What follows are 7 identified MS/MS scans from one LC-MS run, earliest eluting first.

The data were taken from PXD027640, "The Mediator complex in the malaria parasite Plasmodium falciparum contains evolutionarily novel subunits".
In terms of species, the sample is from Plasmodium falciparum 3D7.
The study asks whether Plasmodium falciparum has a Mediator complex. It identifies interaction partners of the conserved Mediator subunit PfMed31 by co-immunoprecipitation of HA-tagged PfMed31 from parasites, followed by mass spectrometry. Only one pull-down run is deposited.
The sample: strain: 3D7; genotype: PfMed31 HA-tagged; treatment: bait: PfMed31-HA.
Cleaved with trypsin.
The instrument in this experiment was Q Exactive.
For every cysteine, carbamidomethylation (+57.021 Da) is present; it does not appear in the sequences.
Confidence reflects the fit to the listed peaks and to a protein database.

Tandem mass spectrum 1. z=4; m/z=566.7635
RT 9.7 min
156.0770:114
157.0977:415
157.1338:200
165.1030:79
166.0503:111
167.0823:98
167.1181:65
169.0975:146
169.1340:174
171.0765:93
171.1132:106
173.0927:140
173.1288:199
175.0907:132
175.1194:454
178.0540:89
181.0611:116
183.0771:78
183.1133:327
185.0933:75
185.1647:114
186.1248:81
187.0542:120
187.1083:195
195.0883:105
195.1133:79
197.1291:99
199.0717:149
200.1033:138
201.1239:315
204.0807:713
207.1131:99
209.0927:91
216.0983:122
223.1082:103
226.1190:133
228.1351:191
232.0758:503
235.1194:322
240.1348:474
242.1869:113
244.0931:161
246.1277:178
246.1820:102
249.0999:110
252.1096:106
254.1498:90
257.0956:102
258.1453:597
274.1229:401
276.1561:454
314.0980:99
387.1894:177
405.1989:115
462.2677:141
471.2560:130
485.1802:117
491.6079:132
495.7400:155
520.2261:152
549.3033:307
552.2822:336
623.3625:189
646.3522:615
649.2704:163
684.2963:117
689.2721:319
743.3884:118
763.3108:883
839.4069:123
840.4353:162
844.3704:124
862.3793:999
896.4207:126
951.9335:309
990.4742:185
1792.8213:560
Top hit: LCAQDSEKNDLKVNEDEEK - 99%
Modified residues: only the fixed ones | Precursor error: -1.1 ppm | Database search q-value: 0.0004 | Protein's organism: Plasmodium falciparum
Annotated peaks: 246.1277 a2, 258.1453 y2-H2O, 274.1229 b2, 276.1561 y2, 387.1894 y3-H2O, 405.1989 y3, 471.2560 int(KNDL), 495.7400 y8(2+), 520.2261 y4, 552.2822 y9(2+), 649.2704 y5, 763.3108 y6, 844.3704 y7-H2O, 862.3793 y7, 896.4207 y15(2+), 951.9335 y16-NH3(2+), 990.4742 y8
Apparently also in the isolation window: GVAM[+15.9949]NPVEHPHGGGNHQHIGHPSTVSR/5 at m/z 565.87, with 157.0977 b2, 175.1194 y1, 228.1351 b3, 462.2677 y4, 549.3033 y5, 646.3522 y6, 840.4353 y8

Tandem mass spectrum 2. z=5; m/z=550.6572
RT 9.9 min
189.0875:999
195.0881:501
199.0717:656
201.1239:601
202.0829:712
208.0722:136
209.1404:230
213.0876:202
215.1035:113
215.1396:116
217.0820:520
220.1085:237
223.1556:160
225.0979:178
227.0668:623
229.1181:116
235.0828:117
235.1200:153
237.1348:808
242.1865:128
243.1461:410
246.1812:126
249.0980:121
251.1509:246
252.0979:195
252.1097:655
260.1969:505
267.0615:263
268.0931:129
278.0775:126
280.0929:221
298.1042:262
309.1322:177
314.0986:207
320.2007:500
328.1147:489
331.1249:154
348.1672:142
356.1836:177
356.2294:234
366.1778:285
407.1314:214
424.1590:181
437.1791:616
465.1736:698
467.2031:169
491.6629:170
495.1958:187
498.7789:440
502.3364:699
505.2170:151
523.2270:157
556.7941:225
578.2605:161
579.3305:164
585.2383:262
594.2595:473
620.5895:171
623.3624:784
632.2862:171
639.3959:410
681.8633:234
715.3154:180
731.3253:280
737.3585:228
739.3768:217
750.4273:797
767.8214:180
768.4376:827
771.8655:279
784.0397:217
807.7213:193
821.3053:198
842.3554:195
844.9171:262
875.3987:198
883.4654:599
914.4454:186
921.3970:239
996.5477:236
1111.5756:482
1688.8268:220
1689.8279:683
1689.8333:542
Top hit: NSEADNGHVHPDDHIDIDEHNKLK - 90%
Modified residues: none | Precursor error: +0.3 ppm | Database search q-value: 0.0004 | Protein's organism: Plasmodium falciparum
Annotated peaks: 202.0829 b2, 242.1865 y2-H2O, 260.1969 y2, 309.1322 int(NGH), 314.0986 b3-NH3, 320.2007 y5(2+), 328.1147 int(PDD), 331.1249 b3, 356.2294 int(NKL), 366.1778 int(DHI), 424.1590 int(DNGH), 465.1736 int(HPDD), 498.7789 y8(2+), 502.3364 y4, 578.2605 int(PDDHI), 585.2383 b16(3+), 639.3959 y5, 750.4273 y6-H2O, 768.4376 y6, 844.9171 y14(2+), 883.4654 y7, 996.5477 y8, 1111.5756 y9, 1688.8268 y14

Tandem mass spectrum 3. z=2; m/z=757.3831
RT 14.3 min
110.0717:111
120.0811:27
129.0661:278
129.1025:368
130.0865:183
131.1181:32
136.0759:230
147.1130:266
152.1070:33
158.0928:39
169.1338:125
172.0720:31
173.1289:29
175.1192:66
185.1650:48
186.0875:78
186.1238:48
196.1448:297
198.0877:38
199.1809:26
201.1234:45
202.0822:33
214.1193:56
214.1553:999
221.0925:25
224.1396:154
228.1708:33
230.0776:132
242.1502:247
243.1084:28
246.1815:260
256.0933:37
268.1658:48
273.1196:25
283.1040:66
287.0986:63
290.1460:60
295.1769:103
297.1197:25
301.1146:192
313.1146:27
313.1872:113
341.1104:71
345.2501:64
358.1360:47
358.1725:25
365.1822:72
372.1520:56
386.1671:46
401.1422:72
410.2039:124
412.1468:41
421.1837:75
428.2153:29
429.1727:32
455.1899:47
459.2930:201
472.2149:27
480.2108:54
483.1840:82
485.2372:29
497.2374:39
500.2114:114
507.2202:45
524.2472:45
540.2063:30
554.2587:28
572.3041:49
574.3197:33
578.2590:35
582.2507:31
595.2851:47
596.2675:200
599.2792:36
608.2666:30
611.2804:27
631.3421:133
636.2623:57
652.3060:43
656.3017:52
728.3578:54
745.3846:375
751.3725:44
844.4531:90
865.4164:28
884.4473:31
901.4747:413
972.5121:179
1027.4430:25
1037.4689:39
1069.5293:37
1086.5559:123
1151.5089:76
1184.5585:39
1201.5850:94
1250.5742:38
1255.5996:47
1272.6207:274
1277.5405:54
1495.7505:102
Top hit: QIADNAGVNGDNVVK - 99%
Modified residues: none | Precursor error: -1.0 ppm | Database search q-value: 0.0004 | Protein's organism: Plasmodium falciparum
Annotated peaks: 129.0661 int(AG), 129.1025 y1-H2O, 130.0865 y1-NH3, 147.1130 y1, 158.0928 int(NA-CO), 172.0720 int(NG), 186.0875 int(NA), 186.1238 int(VN-CO), 202.0822 int(DN-CO), 214.1193 int(VN), 214.1553 a2, 224.1396 b2-H2O, 228.1708 y2-H2O, 230.0776 int(DN), 242.1502 b2, 243.1084 int(NAG), 246.1815 y2, 287.0986 int(NGD), 295.1769 b3-H2O, 301.1146 int(ADN), 313.1872 b3, 345.2501 y3, 358.1360 int(DNAG), 372.1520 int(ADNA), 386.1671 int(VNGD), 401.1422 int(NGDN), 410.2039 b4-H2O, 428.2153 b4, 459.2930 y4, 524.2472 b5-H2O, 574.3197 y5, 595.2851 b6-H2O, 596.2675 b6-NH3, 631.3421 y6, 652.3060 b7-H2O, 728.3578 y7-NH3, 745.3846 y7, 751.3725 b8-H2O, 844.4531 y8, 865.4164 b9-H2O, 884.4473 y9-NH3, 901.4747 y9, 972.5121 y10, 1037.4689 b11-H2O, 1069.5293 y11-NH3, 1086.5559 y11, 1151.5089 b12-H2O, 1184.5585 y12-NH3, 1201.5850 y12, 1250.5742 b13-H2O, 1255.5996 y13-NH3, 1272.6207 y13

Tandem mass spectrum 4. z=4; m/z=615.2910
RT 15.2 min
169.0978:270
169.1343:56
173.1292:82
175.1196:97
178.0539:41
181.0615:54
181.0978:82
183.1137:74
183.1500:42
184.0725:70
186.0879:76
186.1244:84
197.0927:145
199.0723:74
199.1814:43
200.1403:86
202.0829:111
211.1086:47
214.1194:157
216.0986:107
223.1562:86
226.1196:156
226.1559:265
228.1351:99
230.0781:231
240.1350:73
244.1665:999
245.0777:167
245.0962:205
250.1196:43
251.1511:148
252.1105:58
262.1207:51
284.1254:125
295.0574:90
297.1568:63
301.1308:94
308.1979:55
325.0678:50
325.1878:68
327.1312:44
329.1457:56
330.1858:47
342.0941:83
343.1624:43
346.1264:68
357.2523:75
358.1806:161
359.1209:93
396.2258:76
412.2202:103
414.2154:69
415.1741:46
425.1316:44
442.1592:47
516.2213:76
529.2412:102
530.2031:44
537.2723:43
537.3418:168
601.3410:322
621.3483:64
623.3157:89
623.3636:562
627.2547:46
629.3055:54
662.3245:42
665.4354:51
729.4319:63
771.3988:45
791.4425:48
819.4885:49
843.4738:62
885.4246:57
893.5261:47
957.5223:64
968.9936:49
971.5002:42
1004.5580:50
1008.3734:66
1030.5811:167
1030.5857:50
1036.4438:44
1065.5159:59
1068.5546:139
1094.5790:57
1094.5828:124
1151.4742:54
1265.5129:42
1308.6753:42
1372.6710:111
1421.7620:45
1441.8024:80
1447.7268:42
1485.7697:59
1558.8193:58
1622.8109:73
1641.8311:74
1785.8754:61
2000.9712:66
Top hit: VNDETNYHLYDHNNKPM[+15.9949]IPK - 99%
Modified residues: oxidation on M17 | Precursor error: -1.4 ppm | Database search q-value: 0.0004 | Protein's organism: Plasmodium falciparum
Annotated peaks: 186.1244 a2, 197.0927 b2-NH3, 214.1194 b2, 226.1559 y2-H2O, 244.1665 y2, 329.1457 b3, 346.1264 int(DET), 357.2523 y3, 358.1806 int(PM[+15.9949]I), 359.1209 int(NDE), 414.2154 int(YHL), 415.1741 int(NYH), 516.2213 int(TNYH), 529.2412 int(HLYD), 530.2031 int(YDHN), 537.3418 y5-CH4SO, 601.3410 y5, 665.4354 y6-CH4SO, 729.4319 y6, 843.4738 y7, 893.5261 y8-CH4SO, 957.5223 y8, 1030.5811 y9-CH4SO, 1065.5159 y17(2+), 1094.5790 y9, 1308.6753 y11-CH4SO, 1372.6710 y11, 1421.7620 y12-CH4SO, 1485.7697 y12, 1558.8193 y13-CH4SO, 1622.8109 y13, 1785.8754 y14, 2000.9712 y16

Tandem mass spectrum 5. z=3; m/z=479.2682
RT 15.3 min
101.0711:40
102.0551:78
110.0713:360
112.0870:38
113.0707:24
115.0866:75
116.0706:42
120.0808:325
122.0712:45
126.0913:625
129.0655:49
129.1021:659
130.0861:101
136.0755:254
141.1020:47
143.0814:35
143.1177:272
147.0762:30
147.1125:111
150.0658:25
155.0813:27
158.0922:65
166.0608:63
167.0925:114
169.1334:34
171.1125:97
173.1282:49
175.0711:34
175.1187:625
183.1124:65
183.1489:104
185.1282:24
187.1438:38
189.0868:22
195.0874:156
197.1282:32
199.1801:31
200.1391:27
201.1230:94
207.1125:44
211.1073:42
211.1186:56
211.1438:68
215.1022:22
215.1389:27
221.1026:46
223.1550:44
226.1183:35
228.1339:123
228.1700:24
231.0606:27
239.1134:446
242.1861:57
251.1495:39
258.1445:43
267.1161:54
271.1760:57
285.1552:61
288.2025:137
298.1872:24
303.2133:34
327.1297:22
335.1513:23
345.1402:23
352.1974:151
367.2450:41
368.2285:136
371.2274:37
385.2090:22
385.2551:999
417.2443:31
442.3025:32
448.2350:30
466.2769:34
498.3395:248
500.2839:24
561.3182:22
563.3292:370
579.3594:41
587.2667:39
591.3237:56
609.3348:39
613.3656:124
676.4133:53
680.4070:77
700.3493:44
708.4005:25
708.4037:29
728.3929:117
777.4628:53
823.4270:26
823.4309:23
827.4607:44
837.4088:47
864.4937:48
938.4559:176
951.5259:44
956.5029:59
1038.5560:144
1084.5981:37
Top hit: THIKEVDDIPLR - 99%
Modified residues: none | Precursor error: -0.2 ppm | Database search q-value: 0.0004
Annotated peaks: 102.0551 imm E, 110.0713 imm H, 112.0870 imm R-NH3, 158.0922 y1-NH3, 175.1187 y1, 183.1489 int(IP-CO), 211.1186 a2, 211.1438 int(IP), 215.1022 int(VD), 221.1026 b2-H2O, 223.1550 int(HI-CO), 231.0606 int(DD), 239.1134 b2, 242.1861 int(IK), 251.1495 int(HI), 258.1445 int(KE), 271.1760 y2-NH3, 288.2025 y2, 352.1974 b3, 367.2450 y3-H2O, 368.2285 y3-NH3, 371.2274 int(IKE), 385.2551 y3, 498.3395 y4, 591.3237 b5-H2O, 609.3348 b5, 613.3656 y5, 680.4070 a6, 708.4037 b6, 728.3929 y6, 823.4309 b7, 827.4607 y7, 938.4559 b8, 956.5029 y8, 1084.5981 y9

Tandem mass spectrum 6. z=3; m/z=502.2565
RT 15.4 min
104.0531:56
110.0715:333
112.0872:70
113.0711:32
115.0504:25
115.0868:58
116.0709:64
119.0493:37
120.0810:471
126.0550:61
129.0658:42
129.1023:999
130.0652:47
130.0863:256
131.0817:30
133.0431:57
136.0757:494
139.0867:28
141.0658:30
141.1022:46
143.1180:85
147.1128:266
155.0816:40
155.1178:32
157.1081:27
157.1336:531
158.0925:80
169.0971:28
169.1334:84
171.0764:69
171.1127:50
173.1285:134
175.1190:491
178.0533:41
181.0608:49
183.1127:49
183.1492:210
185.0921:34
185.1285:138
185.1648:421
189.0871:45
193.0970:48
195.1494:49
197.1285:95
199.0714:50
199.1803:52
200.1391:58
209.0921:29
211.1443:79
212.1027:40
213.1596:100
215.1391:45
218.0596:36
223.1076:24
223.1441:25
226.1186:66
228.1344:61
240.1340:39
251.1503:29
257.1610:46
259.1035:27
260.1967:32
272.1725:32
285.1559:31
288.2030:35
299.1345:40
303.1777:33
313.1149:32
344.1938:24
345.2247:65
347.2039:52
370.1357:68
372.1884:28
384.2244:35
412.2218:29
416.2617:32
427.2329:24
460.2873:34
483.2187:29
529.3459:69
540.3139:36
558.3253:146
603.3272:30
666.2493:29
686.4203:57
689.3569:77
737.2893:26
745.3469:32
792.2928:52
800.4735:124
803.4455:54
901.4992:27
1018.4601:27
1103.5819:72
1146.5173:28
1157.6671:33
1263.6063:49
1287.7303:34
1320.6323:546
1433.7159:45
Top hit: ALGCTSDRDILQR - 99%
Modified residues: only the fixed ones | Precursor error: +0.9 ppm | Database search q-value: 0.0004 | Protein's organism: Plasmodium falciparum
Annotated peaks: 112.0872 imm R-NH3, 133.0431 imm C(cam), 157.1081 y1-H2O, 157.1336 a2, 158.0925 y1-NH3, 175.1190 y1, 185.1285 b2, 303.1777 y2, 416.2617 y3, 529.3459 y4, 800.4735 y6, 1103.5819 y9, 1263.6063 y10, 1320.6323 y11, 1433.7159 y12

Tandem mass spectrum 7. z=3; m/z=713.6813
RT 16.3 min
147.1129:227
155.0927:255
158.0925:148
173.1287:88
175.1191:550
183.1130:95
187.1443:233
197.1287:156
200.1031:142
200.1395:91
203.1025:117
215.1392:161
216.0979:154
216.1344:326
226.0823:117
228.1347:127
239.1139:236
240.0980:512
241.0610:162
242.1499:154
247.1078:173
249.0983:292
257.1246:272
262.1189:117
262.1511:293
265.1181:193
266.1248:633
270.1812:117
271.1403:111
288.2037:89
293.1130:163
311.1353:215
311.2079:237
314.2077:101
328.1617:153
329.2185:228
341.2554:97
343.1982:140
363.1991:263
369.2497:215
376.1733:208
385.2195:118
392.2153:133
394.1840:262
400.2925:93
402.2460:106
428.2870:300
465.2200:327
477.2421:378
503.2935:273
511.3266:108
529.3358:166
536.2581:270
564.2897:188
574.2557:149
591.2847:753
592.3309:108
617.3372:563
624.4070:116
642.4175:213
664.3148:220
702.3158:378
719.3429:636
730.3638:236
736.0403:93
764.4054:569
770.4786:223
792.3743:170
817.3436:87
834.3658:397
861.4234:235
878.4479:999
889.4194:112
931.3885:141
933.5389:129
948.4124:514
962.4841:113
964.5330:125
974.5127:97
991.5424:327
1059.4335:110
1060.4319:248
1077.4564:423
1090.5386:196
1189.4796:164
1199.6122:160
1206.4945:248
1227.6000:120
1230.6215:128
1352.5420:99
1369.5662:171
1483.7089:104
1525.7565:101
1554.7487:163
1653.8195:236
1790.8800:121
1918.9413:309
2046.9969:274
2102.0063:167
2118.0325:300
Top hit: SKLVTLQYEENDQNNTSR - 99%
Modified residues: none | Precursor error: -0.9 ppm | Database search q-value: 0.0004 | Protein's organism: Plasmodium falciparum
Annotated peaks: 158.0925 y1-NH3, 175.1191 y1, 216.1344 b2, 262.1511 y2, 311.2079 b3-H2O, 314.2077 int(LVT), 329.2185 b3, 341.2554 int(KLV), 343.1982 int(TLQ), 363.1991 y3, 400.2925 a4, 428.2870 b4, 477.2421 y4, 511.3266 b5-H2O, 529.3358 b5, 574.2557 y5-NH3, 591.2847 y5, 624.4070 b6-H2O, 642.4175 b6, 702.3158 y6-NH3, 719.3429 y6, 770.4786 b7, 817.3436 y7-NH3, 834.3658 y7, 931.3885 y8-NH3, 933.5389 b8, 948.4124 y8, 1060.4319 y9-NH3, 1077.4564 y9, 1189.4796 y10-NH3, 1206.4945 y10, 1352.5420 y11-NH3, 1369.5662 y11
Apparently also in the isolation window: HQQAAQQQAVHQQAVHQQAAQQQLNFNTNLR/5 at m/z 713.56, with 266.1248 b2, 288.2037 y2, 394.1840 b3, 402.2460 y3, 465.2200 b4, 503.2935 y4, 536.2581 b5, 617.3372 y5, 664.3148 b6, 764.4054 y6, 792.3743 b7, 878.4479 y7, 1090.5386 b10, 1227.6000 b11, 1483.7089 b13, 1554.7487 b14, 1653.8195 b15, 1790.8800 b16, 1918.9413 b17, 2046.9969 b18, 2118.0325 b19